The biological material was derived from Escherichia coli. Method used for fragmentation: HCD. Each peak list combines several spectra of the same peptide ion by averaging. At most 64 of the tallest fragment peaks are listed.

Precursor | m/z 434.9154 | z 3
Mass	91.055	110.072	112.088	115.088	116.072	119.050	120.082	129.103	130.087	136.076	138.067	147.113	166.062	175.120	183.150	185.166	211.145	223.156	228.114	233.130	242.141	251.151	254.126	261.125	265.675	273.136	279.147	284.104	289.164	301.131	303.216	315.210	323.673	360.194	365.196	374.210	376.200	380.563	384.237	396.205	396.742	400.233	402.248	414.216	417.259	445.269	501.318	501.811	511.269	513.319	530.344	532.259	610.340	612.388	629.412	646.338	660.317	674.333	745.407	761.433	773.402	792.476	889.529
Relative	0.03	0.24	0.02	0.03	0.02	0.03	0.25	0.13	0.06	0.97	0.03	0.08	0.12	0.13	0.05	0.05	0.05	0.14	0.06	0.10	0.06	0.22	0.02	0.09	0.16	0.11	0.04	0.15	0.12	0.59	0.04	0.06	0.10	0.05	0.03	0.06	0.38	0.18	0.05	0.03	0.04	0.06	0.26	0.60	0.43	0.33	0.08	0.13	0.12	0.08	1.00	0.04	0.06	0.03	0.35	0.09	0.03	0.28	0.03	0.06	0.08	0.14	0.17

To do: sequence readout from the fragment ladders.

Precursor: m/z 434.9154; charge: 3+; neutral mass: 1301.724 Da.

The y ions, taken from the C-terminus, build up from water plus a proton (19.018):
y1 147.113: +128.095 = K
y2 303.216: +156.103 = R
y3 417.259: +114.043 = N
y4 530.344: +113.085 = L/I
y5 629.412: +99.068 = V
y6 792.476: +163.064 = Y
y7 889.529: +97.053 = P
End of the y ladder to MH+: 413.20 = an open gap

b ladder (N-terminus first), start = proton (1.007):
b2 301.131: +300.124 = a gap, perhaps H + Y, or N + W
b3 414.216: +113.085 = L/I
b4 511.269: +97.053 = P
b5 674.333: +163.064 = Y
b6 773.402: +99.069 = V

Partial sequence: <gap 300.124>LPYVLNRK. L = Leu or Ile.

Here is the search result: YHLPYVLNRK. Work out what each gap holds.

YH accounts for the 300.124 gap (calc. 300.122).
Its calculated mass is 1301.724 Da, and the precursor gives 1301.724.

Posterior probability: 0.99
Fragment assignments:
* 110.07 = imm. H
* 112.09 = imm. R-17
* 129.10 = y1-18
* 130.09 = y1-17
* 136.08 = imm. Y
* 147.11 = y1
* 183.15 = int LP-28
* 211.15 = int LP
* 223.16 = int HL-28
* 233.13 = int PY-28
* 251.15 = int HL
* 261.13 = int PY
* 265.68 = y4(2+)
* 273.14 = a2
* 301.13 = b2
* 303.22 = y2
* 315.21 = y5(2+)
* 360.19 = int PYV
* 374.21 = int LPY
* 380.56 = y9(3+)
* 384.24 = int LNR
* 396.21 = b3-18
* 396.74 = y6(2+)
* 400.23 = y3-17
* 414.22 = b3
* 417.26 = y3
* 445.27 = y7(2+)
* 501.81 = y8(2+)
* 511.27 = b4
* 513.32 = y4-17
* 530.34 = y4
* 612.39 = y5-17
* 629.41 = y5
* 646.34 = a5
* 674.33 = b5
* 745.41 = a6
* 773.40 = b6
* 792.48 = y6
* 889.53 = y7